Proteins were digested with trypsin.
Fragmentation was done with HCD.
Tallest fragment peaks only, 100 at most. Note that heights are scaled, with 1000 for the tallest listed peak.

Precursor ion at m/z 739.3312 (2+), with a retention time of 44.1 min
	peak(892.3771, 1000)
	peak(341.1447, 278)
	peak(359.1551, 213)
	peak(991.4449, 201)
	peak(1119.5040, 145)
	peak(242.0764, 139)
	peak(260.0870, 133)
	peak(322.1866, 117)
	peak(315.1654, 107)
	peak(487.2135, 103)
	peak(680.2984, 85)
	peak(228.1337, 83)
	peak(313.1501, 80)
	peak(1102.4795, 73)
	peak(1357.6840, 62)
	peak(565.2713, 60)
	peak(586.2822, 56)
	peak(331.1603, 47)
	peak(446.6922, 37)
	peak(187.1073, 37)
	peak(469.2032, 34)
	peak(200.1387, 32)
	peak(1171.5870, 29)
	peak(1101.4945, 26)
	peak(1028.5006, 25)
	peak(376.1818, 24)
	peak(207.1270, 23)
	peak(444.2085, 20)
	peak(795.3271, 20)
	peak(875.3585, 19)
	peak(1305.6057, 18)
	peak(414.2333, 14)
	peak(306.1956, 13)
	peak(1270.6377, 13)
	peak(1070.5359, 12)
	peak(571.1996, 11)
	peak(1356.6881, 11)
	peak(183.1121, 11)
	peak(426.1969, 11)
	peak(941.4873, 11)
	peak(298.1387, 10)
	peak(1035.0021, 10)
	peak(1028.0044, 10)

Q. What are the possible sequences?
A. {"[Carbamyl]-ESVQVPDDQDFR": "99%"}

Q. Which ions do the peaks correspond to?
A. 322.1866 -> y2; 565.2713 -> y4; 680.2984 -> y5; 795.3271 -> y6; 892.3771 -> y7; 446.6922 -> y7++; 991.4449 -> y8; 1119.5040 -> y9; 1305.6057 -> y11; 260.0870 -> b2; 359.1551 -> b3; 487.2135 -> b4; 586.2822 -> b5; 875.3585 -> y7-NH3; 1101.4945 -> y9-H2O; 1102.4795 -> y9-NH3; 242.0764 -> b2-H2O; 341.1447 -> b3-H2O; 469.2032 -> b4-H2O; 331.1603 -> a3; 187.1073 -> int(SV); 200.1387 -> int(VQ-CO); 228.1337 -> int(VQ); 315.1654 -> int(SVQ); 414.2333 -> int(SVQV); 571.1996 -> int(PDDQD)

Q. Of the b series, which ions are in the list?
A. b2, b3, b4 and b5.